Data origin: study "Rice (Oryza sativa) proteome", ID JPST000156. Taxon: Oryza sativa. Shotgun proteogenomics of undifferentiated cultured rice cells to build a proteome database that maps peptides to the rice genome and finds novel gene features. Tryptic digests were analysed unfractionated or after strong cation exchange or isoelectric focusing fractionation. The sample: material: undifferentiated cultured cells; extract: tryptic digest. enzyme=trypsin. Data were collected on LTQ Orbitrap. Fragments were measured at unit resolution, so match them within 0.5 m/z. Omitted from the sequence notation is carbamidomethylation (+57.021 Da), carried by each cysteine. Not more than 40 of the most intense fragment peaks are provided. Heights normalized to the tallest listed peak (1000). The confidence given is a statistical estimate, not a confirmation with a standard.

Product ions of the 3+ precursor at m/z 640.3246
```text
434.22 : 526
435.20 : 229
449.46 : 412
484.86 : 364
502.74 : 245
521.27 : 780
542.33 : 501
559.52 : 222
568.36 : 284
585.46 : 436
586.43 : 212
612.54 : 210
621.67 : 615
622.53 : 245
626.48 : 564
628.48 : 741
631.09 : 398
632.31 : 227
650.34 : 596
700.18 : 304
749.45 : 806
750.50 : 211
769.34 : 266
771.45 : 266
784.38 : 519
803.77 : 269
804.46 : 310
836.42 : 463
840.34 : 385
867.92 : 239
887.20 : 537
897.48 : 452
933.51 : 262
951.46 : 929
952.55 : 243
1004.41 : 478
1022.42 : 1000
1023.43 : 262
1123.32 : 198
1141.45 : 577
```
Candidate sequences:
#1 IAKPGDTTIADSVESSAEK, almost certain, 99%
Elemental formula: C80H135N21O33
Calculated monoisotopic mass: 1917.9531 Da
Bonds covered: 11 of 18
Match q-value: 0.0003
Residues the ladder does not order: I1-A2, P4-T8, S16-E18
Peak identities:
mz,ion
1022.42,y10
951.46,y9
749.45,y7
521.27,y5
650.34,y6
887.20,b18(2+)
434.22,y4
784.38,b8
542.33,b11(2+)
836.42,y8
897.48,b9
449.46,b9(2+)
484.86,b10(2+)
700.18,b14(2+)
568.36,y11(2+)
803.77,y16(2+)
1023.43,y10 M+1
502.74,y10-H2O(2+)
952.55,y9 M+1
867.92,y17(2+)
559.52,y11-H2O(2+)
750.50,y7 M+1